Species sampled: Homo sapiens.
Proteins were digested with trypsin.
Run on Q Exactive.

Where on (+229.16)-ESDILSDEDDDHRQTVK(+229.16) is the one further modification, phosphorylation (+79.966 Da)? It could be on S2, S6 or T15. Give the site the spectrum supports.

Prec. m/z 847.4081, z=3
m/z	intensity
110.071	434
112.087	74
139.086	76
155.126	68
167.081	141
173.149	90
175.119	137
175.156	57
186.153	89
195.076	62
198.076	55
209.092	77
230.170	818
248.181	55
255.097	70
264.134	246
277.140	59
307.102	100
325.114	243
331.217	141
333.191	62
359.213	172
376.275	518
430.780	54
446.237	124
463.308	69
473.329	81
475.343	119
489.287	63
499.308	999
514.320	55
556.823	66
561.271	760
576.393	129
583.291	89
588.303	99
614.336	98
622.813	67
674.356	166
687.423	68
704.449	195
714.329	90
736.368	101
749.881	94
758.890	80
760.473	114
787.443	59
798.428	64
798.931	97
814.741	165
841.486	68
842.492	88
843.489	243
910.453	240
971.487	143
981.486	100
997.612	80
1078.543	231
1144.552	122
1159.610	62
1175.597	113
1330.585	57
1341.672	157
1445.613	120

A fit to b3 at 561.271, b4 at 674.356 and b5 at 787.443 is obtained with S6 and not with S2. A modification at S6 accounts for y6++ at 499.308, y3 at 576.393 and y4 at 704.449, whereas one at T15 does not. The location is S6: (+229.16)-ESDILS(+79.97)DEDDDHRQTVK(+229.16).

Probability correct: 90%
Fragment ions:
499.31,y6++
230.17,tag ion
561.27,b3
376.28,y1
110.07,H immonium
704.45,y4
359.21,b1
674.36,b4
814.74,prec-H3PO4+++
971.49,b7-H3PO4
331.22,a1
576.39,y3
1445.61,b11-H3PO4
475.34,y2
736.37,y10++
614.34,y8++
997.61,y6
112.09,R-NH3 immonium
687.42,y4-NH3
556.82,y7++
787.44,b5
1330.59,b10-H3PO4
430.78,y5++